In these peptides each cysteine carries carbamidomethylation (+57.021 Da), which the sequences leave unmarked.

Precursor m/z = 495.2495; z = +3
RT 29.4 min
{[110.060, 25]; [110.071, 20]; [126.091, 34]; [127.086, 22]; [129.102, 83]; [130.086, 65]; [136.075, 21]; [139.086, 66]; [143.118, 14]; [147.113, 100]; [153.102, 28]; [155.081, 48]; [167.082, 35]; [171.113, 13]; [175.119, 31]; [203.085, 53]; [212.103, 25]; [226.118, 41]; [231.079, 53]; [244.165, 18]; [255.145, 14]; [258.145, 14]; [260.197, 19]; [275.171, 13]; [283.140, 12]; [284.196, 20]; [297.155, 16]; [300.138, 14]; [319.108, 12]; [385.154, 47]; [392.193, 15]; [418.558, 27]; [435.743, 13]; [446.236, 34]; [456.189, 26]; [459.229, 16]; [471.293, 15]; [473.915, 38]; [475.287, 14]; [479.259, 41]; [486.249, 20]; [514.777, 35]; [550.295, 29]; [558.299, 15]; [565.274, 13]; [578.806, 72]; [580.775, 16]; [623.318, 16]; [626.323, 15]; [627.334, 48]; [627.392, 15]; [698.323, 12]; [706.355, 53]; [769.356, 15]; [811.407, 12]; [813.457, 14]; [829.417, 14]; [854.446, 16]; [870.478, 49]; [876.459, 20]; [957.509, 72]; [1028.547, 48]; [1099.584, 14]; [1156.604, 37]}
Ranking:
1. [Acetyl]-MGPGAASGGERPNLK [high]
PTMs: acetylation on the N-terminus | Molecular formula: C61H102N20O21S | Precursor mass error: +1.2 ppm | Share of listed intensity explained: 61% | Cleavages seen: 11 of 14 | Precursor neutral mass: 1482.727 Da
Annotated peaks: 127.09: internal GP-28, 129.10: y1-18, 130.09: y1-17, 147.11: y1, 155.08: internal GP, 203.09: a2, 212.10: internal PN, 226.12: internal PGA, 231.08: b2, 260.20: y2, 283.14: internal GPGA, 297.16: internal PGAA, 300.14: a3, 385.15: b4, 418.56: y13^3, 435.74: y8^2, 456.19: b5, 471.29: y4, 479.26: y9^2, 514.78: y10^2, 550.30: y11^2, 578.81: y12^2, 627.33: y13^2, 627.39: y5, 813.46: y7, 870.48: y8, 957.51: y9, 1028.55: y10, 1099.58: y11, 1156.60: y12

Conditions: The sample was taken from Homo sapiens. Experimental condition: clinical group: histologically normal; time: adult; material: testis; extract: SDS-PAGE gel protein fractionation; method: gel fractionation, LTQ Orbitrap Elite; fraction: 21. Digestion protease: trypsin. The technique used to fragment the peptides was HCD.